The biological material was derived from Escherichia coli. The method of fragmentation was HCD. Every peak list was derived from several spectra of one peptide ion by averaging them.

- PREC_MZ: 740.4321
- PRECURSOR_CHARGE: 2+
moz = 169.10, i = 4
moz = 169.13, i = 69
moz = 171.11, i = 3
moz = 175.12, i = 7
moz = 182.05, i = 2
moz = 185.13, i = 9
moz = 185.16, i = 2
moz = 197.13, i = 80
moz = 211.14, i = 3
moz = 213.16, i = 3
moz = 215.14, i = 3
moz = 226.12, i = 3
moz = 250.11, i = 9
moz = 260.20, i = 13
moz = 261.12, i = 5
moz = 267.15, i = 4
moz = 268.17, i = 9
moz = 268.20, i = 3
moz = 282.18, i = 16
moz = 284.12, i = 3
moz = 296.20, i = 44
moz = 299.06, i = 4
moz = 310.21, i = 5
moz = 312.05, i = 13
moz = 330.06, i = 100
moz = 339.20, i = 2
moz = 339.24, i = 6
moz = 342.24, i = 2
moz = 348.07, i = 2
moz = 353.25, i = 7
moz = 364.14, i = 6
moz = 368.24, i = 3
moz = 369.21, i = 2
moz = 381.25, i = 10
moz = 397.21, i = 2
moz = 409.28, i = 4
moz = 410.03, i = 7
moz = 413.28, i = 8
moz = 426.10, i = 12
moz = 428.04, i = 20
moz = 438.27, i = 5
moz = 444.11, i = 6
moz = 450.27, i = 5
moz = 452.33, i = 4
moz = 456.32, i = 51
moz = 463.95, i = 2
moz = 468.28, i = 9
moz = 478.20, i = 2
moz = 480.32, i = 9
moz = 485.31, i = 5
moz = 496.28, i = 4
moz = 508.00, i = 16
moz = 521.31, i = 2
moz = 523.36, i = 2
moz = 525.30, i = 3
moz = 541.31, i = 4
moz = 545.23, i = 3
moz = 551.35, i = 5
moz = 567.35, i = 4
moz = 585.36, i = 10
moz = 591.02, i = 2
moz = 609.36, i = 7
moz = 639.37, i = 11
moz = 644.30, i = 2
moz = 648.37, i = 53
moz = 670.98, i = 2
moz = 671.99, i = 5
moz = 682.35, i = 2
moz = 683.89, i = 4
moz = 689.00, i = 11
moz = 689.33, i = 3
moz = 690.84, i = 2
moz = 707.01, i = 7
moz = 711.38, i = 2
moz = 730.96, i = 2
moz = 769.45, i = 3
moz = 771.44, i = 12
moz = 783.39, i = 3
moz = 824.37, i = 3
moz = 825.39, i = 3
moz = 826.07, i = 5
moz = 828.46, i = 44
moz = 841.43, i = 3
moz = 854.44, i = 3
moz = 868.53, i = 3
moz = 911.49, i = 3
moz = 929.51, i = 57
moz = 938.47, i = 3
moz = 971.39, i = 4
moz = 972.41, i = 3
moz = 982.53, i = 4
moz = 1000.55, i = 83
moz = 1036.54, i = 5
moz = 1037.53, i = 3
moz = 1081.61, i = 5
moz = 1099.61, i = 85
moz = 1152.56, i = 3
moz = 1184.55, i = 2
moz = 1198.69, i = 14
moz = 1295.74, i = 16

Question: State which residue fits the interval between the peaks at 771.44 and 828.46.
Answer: The spacing of 57.02 matches glycine (G), whose residue mass is 57.02.

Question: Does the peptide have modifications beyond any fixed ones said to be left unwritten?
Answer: No reportable modification.

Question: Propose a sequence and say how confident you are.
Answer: IAPVVATGWEPVLK
Match probability: 99%

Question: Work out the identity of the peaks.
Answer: 260.20 [y(2)], 456.32 [y(4)], 585.36 [y(5)], 771.44 [y(6)], 828.46 [y(7)], 929.51 [y(8)], 1000.55 [y(9)], 1099.61 [y(10)], 1198.69 [y(11)], 1295.74 [y(12)], 648.37 [y(12)^2+], 683.89 [y(13)^2+], 185.13 [b(2)], 282.18 [b(3)], 381.25 [b(4)], 480.32 [b(5)], 551.35 [b(6)], 342.24 [y(3)-NH3], 567.35 [y(5)-H2O], 911.49 [y(8)-H2O], 982.53 [y(9)-H2O], 1081.61 [y(10)-H2O], 541.31 [y(10)-H2O^2+], 639.37 [y(12)-H2O^2+], 353.25 [a(4)], 452.33 [a(5)], 523.36 [a(6)], 169.10 [internal-AP], 169.13 [internal-PV-CO], 171.11 [internal-VA], 185.16 [internal-VL-CO], 197.13 [internal-PV], 213.16 [internal-VL], 268.17 [internal-APV], 296.20 [internal-PVV], 310.21 [internal-PVL], 468.28 [internal-PVVAT], 525.30 [internal-PVVATG]

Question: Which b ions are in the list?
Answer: b2, b3, b4, b5 and b6.

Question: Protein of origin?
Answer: Galactofuranose-binding protein YtfQ (ytfQ, P39325), residues 85 to 98.

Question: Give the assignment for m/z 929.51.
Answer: m/z 929.51 is assigned as y(8), that is, the last 8 residues (TGWEPVLK), charge 1+.

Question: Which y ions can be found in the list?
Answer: y2, y4, y5, y6, y7, y8, y9, y10, y11, y12 and y13.